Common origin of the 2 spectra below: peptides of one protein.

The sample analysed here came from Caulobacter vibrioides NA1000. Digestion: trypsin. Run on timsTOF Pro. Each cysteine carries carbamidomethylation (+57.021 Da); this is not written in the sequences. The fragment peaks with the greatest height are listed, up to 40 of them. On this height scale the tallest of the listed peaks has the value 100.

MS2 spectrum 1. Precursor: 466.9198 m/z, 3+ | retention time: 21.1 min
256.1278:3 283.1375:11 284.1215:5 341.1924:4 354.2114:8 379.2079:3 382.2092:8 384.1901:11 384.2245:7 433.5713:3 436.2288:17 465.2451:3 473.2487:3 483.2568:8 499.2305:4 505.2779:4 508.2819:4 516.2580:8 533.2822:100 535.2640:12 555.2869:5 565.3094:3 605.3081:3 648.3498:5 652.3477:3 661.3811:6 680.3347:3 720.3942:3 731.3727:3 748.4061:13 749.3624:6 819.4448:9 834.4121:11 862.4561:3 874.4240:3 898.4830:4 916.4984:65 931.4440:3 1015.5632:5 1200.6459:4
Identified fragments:
379.2079	y3
436.2288	y4
533.2822	y5
661.3811	y6
748.4061	y7
819.4448	y8
916.4984	y9
1015.5632	y10
508.2819	y10 2+
565.3094	y11 2+
1200.6459	y12
384.1901	b4
483.2568	b5
516.2580	y5-NH3
731.3727	y7-NH3
898.4830	y9-H2O
465.2451	b5-H2O
256.1278	int PAS
283.1375	int PAN
382.2092	int PANV
384.2245	int PASK
Suggested sequence: TPANVPASKPGFGR - confident

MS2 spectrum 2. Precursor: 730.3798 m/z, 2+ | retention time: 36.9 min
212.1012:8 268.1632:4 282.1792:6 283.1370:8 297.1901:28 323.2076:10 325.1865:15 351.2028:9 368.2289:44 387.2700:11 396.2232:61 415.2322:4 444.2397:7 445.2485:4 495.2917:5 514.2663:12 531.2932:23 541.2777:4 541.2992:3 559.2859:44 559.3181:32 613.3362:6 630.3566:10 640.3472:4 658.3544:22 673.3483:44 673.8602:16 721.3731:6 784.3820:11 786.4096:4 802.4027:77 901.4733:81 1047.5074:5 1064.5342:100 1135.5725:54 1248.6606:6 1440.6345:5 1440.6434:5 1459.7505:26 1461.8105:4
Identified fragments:
387.2700	y3
559.3181	y5
802.4027	y7
901.4733	y8
1064.5342	y9
1135.5725	y10
1248.6606	y11
212.1012	b3
325.1865	b4
396.2232	b5
559.2859	b6
658.3544	b7
786.4096	b8
1047.5074	y9-NH3
541.2777	b6-H2O
640.3472	b7-H2O
297.1901	a4
368.2289	a5
531.2932	a6
630.3566	a7
721.3731	precursor-H2O 2+
1459.7505	precursor
268.1632	int GPL
282.1792	int PLA
Suggested sequence: GGPLAYVQDGDVIR - confident

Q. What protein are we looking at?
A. Phosphogluconate dehydratase (edd, A0A0H3CB86).

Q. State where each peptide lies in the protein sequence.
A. GGPLAYVQDGDVIR (534-547), TPANVPASKPGFGR (568-581).

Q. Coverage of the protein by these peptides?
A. Sequence coverage: 28/602 residues, 5%.